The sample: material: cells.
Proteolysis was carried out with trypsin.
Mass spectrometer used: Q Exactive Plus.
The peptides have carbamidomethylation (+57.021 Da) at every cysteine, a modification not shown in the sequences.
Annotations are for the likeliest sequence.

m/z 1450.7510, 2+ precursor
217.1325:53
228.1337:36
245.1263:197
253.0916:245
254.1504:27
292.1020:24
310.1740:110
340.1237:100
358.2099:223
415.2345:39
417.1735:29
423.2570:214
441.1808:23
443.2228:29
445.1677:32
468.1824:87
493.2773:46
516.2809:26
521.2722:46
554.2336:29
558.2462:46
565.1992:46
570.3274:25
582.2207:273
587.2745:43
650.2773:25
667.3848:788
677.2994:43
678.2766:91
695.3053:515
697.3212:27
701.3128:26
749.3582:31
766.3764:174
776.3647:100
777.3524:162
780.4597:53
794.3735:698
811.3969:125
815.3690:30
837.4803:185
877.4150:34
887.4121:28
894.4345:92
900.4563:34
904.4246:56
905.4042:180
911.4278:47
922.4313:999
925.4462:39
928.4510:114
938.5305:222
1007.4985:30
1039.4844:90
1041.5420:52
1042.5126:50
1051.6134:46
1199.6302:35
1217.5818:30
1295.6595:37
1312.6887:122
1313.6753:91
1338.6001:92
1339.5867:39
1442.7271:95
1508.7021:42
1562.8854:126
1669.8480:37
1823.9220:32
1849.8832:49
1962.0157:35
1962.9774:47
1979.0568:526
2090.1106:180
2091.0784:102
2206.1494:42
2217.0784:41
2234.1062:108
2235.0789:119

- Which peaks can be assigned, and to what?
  [(310.1740, "y2"), (423.2570, "y3"), (570.3274, "y4"), (667.3848, "y5"), (780.4597, "y6"), (837.4803, "y7"), (938.5305, "y8"), (1051.6134, "y9"), (1562.8854, "y14"), (1979.0568, "y18"), (253.0916, "b2"), (340.1237, "b3"), (468.1824, "b4"), (582.2207, "b5"), (695.3053, "b6"), (794.3735, "b7"), (922.4313, "b8"), (1338.6001, "b12"), (1508.7021, "b14"), (1849.8832, "b17"), (925.4462, "b17^2"), (1962.9774, "b18"), (2234.1062, "b21"), (1962.0157, "y18-17"), (565.1992, "b5-17"), (677.2994, "b6-18"), (678.2766, "b6-17"), (776.3647, "b7-18"), (777.3524, "b7-17"), (904.4246, "b8-18"), (905.4042, "b8-17"), (2217.0784, "b21-17"), (766.3764, "a7"), (894.4345, "a8"), (217.1325, "int(PF-28)"), (228.1337, "int(NL)"), (245.1263, "int(PF)"), (358.2099, "int(LPF)"), (415.2345, "int(GLPF)"), (417.1735, "int(PGFD)"), (443.2228, "int(SQNL)"), (445.1677, "int(DSQN)"), (521.2722, "int(PFLY)"), (587.2745, "int(PGFDGL)")]

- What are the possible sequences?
  - HDSQNLVQPGFDGLNNLITGLPFLYK - 0.99

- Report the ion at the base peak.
  The signal at m/z 922.4313 corresponds to b8, namely the first 8 residues (HDSQNLVQ), charge 1+.